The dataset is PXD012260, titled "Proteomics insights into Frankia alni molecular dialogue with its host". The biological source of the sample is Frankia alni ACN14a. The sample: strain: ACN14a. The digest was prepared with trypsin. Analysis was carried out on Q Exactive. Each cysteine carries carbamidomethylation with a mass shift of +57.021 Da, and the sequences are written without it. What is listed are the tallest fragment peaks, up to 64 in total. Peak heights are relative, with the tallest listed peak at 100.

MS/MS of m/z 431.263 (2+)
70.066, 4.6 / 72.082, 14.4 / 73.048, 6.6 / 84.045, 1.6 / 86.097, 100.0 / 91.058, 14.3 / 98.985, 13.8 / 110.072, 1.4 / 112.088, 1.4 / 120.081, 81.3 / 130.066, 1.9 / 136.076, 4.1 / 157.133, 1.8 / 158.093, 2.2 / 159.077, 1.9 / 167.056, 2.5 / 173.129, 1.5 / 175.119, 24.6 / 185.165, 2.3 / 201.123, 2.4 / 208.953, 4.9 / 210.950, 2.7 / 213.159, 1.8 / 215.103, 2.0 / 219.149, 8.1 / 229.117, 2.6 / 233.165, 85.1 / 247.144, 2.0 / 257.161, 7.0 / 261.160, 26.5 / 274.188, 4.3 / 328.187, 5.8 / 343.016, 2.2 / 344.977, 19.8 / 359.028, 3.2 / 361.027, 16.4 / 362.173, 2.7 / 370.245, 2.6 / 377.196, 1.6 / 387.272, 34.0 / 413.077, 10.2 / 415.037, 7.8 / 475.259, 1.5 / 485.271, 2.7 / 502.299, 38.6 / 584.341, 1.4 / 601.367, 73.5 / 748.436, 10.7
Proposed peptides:
* LFVDIVR - very high
Modified residues: none | Backbone bonds with an ion: 6 of 6 | Protein: Pyridoxal 5'-phosphate synthase subunit PdxT (pdxT, Q0RNV0) | Residues: 187-193 | Taxon: Frankia alni
Assignments: 175.119 = y1; 274.188 = y2; 387.272 = y3; 502.299 = y4; 601.367 = y5; 748.436 = y6; 261.160 = b2; 475.259 = b4; 158.093 = y1-NH3; 257.161 = y2-NH3; 370.245 = y3-NH3; 485.271 = y4-NH3; 584.341 = y5-NH3; 233.165 = a2; 185.165 = internal IV-CO; 201.123 = internal DI-CO; 213.159 = internal IV; 215.103 = internal VD; 219.149 = internal FV-CO; 229.117 = internal DI; 247.144 = internal FV; 328.187 = internal VDI; 362.173 = internal FVD; 72.082 = imm. V; 86.097 = imm. L/I; 112.088 = imm. R-NH3; 120.081 = imm. F